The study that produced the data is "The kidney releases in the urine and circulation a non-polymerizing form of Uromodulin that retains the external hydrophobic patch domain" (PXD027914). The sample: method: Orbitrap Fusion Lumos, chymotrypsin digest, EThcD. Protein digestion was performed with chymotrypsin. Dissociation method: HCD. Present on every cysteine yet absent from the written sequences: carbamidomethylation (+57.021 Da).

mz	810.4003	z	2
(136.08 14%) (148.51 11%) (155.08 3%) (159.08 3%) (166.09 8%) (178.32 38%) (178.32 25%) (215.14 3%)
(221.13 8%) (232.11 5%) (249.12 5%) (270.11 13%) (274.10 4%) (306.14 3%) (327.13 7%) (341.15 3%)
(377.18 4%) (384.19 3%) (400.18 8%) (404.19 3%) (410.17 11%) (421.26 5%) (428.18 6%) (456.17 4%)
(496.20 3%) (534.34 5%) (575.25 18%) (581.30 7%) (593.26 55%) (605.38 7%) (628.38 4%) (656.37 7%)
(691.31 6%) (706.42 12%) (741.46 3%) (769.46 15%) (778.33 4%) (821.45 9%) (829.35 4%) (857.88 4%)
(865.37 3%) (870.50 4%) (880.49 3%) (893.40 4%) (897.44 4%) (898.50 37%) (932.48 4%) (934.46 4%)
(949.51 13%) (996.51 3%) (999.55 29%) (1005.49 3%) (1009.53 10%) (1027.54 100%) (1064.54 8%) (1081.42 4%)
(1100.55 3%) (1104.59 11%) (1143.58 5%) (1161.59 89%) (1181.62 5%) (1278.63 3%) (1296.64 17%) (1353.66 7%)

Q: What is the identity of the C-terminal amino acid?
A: It is phenylalanine (F).

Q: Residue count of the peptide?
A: 15 residues.

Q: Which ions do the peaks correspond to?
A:
166.09  y1
496.20  y5
593.26  y6
656.37  b6
769.46  b7
898.50  b8
1027.54  b9
1181.62  b11
1296.64  b12
1353.66  b13
249.12  y2-H2O
306.14  y3-H2O
575.25  y6-H2O
880.49  b8-H2O
1009.53  b9-H2O
1278.63  b12-H2O
159.08  a2
628.38  a6
741.46  a7
870.50  a8
999.55  a9
155.08  internal PG
270.11  internal PGN(deam)
274.10  internal N(deam)GT
327.13  internal PGN(deam)G
428.18  internal PGN(deam)GT

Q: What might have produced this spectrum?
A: EGRLSLLEEPGN(deam)GTF
Match confidence: 99%

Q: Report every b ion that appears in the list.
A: b6, b7, b8, b9, b11, b12 and b13.

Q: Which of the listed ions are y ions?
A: y1, y5 and y6.

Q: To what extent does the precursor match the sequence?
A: Calculated m/z 810.3992 implies an error of +1.3 ppm.